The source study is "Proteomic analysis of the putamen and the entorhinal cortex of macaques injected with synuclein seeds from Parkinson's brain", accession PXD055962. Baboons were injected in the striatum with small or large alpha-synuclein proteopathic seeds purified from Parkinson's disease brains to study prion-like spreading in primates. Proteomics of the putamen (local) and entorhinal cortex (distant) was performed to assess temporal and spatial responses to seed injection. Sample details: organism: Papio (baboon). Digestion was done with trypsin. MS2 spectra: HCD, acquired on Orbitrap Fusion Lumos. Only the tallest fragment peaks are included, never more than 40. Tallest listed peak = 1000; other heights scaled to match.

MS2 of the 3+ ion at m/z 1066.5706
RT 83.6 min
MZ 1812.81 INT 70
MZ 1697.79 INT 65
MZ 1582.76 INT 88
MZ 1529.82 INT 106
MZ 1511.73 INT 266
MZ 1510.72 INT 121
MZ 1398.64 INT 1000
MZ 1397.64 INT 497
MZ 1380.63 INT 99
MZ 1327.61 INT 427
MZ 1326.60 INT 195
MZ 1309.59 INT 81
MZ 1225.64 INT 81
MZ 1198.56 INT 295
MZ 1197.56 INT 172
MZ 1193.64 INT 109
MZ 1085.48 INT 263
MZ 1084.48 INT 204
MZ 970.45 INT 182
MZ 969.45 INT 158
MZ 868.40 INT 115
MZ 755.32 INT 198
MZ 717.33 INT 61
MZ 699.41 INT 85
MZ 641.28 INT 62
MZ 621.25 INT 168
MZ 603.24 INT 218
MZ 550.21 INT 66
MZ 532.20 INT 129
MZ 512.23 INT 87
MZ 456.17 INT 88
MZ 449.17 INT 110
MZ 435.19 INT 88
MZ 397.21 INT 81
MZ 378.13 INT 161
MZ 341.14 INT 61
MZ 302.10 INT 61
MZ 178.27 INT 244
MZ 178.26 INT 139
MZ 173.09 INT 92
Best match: AAPAPAAVVPPTGPGM(ox)APVPTGVFTDIPISNIR
Certainty: toss-up, 60%
Neutral mass: 3196.690 Da
Fragment ions:
y24-CH4SO++ 1193.64
y14 1529.82
y6 699.41
y24++ 1225.64
Likely interfering peptide: TAFDDAIAELDTLNEDSYK, charge 2, m/z 1065.99; its peaks: b2 173.09, y3 397.21, b4 435.19, y4 512.23, b5 550.21, b6 621.25, y5 641.28, y6 755.32, y7 868.40, y8 969.45, y9 1084.48, y10 1197.56, y11 1326.60, y12 1397.64, y13 1510.72